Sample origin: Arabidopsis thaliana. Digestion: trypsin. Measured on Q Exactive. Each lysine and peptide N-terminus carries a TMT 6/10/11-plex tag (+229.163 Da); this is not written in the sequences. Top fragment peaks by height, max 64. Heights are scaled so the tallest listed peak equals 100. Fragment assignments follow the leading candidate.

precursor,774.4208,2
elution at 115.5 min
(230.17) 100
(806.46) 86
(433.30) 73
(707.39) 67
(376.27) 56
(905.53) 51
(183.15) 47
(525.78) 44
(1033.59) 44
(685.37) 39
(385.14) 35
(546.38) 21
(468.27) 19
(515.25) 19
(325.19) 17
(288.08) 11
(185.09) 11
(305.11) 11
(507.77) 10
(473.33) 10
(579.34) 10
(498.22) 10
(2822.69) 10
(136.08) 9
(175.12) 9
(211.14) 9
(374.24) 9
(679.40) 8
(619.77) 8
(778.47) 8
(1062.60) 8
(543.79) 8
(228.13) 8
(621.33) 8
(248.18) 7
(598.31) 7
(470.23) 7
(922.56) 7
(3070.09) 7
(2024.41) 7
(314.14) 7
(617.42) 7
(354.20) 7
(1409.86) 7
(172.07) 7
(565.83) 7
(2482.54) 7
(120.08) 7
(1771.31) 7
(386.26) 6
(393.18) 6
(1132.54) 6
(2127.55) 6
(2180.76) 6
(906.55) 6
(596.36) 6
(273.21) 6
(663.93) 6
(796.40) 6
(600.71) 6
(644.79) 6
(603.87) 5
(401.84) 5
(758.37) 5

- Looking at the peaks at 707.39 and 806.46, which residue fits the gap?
  For a gap of 99.07, the match is valine (V), with residue mass 99.07.

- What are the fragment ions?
  y3+ +NGD at 305.11, y5+ +PI at 515.25, b3+ +TTF at 579.34, b4+ +Q at 707.39, b5+ +V at 806.46, b6+ +V at 905.53, b7+ +Q at 1033.59, y3-NH3+ at 288.08, y5-NH3+ at 498.22, a4+ at 679.40, a5+ at 778.47, internal-VQP at 325.19, Imm-F at 120.08, intact tag at 230.17

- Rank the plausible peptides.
  TTFQVVQPINGD, 0.99

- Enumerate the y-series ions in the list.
  y3 and y5.